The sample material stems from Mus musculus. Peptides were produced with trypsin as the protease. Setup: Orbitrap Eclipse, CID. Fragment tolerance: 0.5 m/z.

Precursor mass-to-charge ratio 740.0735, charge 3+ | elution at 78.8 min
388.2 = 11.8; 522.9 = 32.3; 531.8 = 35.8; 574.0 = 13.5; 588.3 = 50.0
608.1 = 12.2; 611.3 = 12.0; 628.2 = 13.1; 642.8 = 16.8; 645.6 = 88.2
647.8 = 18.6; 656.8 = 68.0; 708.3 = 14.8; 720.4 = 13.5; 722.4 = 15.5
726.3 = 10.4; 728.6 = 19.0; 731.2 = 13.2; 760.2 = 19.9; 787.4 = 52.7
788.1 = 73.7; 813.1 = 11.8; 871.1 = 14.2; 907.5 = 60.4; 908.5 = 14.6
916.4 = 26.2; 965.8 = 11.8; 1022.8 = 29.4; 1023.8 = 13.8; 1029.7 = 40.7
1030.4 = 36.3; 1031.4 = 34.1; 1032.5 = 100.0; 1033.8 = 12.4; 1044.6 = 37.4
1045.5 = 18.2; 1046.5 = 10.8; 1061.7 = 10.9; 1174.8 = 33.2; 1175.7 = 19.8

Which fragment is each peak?
656.8 b9++; 907.5 y7; 787.4 b11++; 588.3 b8++; 1044.6 y8; 1174.8 b8; 522.9 y8++; 1022.8 b15++; 916.4 b13++; 1175.7 b8 iso1; 1045.5 y8 iso1; 908.5 y7 iso1; 608.1 y10++; 611.3 b13+++; 388.2 y3; 965.8 b14++; 1061.7 b7

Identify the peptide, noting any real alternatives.
1. [TMTpro]-RPYVIAGLHFDQEVNR: almost certain, 99%

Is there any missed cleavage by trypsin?
Count: 0.

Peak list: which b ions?
b7, b8, b9, b11, b13, b14 and b15.

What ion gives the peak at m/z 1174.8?
At m/z 1174.8 the ion is b8, which denotes the first 8 residues (RPYVIAGL), charge 1+.